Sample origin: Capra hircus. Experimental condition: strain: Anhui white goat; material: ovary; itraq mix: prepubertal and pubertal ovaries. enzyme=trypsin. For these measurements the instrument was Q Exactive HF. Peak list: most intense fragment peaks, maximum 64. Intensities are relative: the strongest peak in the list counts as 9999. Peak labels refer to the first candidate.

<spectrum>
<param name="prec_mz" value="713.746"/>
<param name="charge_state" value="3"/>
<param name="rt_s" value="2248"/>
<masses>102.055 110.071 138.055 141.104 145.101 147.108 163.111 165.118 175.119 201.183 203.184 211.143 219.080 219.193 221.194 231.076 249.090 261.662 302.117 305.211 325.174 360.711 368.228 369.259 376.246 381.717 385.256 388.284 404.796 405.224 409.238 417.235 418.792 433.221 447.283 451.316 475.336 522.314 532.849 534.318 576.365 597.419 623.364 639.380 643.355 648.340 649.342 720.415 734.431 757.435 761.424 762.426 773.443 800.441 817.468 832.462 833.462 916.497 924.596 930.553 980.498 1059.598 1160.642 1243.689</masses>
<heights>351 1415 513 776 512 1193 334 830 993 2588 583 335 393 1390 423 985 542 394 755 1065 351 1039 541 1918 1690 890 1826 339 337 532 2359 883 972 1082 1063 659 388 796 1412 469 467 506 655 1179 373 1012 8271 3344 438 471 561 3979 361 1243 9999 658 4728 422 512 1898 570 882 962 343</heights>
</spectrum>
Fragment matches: 305.211 -> cleaved tag, 369.259 -> b1^2, 418.792 -> b2^2, 451.316 -> y1, 475.336 -> b3^2, 532.849 -> b4^2, 576.365 -> b5^2, 639.380 -> y3
Candidate peptides:
1. (itraq8)-K(itraq8)VLDSFSN(deam)GMK(itraq8) | tentative, 60%
2. (itraq8)-K(itraq8)VLDSFSNGMK(itraq8) with an M+1 precursor | speculative, 5%
3. something unlisted | speculative, 35%
Deamidation and a 13C precursor both add about 1 Da.